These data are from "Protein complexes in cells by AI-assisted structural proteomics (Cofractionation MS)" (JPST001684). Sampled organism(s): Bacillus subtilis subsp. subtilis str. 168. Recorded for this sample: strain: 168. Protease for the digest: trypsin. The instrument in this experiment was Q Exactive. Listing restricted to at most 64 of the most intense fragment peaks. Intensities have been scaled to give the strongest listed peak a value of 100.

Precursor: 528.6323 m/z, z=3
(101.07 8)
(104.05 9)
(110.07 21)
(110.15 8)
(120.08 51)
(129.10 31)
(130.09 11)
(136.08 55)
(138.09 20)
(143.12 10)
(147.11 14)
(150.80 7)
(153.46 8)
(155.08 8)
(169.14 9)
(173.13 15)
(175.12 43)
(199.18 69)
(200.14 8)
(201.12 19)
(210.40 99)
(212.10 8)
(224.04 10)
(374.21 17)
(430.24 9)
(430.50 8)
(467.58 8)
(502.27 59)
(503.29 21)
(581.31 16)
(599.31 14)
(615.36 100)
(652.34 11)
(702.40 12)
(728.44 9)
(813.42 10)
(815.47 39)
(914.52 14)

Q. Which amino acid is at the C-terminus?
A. It is arginine (R).

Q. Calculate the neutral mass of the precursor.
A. That works out to 1582.875 Da: (m/z − 1.00728) × 3.

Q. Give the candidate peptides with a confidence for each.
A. QLTAQGAVSILQAQR
Est. probability: 99%
Not ruled out: -

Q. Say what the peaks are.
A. 101.07 [a1], 175.12 [y1], 374.21 [y3], 502.27 [y4], 581.31 [b6-H2O], 599.31 [b6], 615.36 [y5], 652.34 [b7-H2O], 728.44 [y6], 815.47 [y7], 914.52 [y8]